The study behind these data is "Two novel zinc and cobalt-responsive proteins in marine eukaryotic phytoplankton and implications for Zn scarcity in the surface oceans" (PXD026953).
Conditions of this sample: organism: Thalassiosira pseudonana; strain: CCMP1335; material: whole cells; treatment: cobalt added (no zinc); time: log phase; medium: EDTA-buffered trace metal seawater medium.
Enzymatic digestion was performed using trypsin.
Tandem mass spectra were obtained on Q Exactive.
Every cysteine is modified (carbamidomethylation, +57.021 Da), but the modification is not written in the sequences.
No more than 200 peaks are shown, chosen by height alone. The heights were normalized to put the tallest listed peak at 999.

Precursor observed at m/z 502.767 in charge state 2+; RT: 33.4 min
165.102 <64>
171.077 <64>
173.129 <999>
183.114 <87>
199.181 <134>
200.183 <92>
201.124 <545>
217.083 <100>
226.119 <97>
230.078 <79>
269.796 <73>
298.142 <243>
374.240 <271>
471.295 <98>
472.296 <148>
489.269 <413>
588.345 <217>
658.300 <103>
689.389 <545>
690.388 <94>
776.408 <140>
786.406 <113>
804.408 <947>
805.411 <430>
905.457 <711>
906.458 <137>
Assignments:
* 374.240 = y3 +NIK
* 489.269 = y4 +D
* 588.345 = y5 +V
* 689.389 = y6 +T
* 804.408 = y7 +D
* 905.457 = y8 +T
* 201.124 = b2 +VT
* 786.406 = y7-18
* 183.114 = b2-18
* 298.142 = b3-18
* 173.129 = a2
* 217.083 = int TD
* 230.078 = int DN
* 690.388 = y6 M+1
* 805.411 = y7 M+1
* 906.458 = y8 M+1
Top candidate: VTDTVDNIK
Confidence: near certain
Mods: none | Formula: C42H73N11O17 | Monoisotopic mass: 1003.5186 Da | Matched intensity: 85% | Bonds covered: 6 of 8 | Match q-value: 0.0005 | Observed mass: 1003.519 Da | Order not shown by the fragments: N7-K9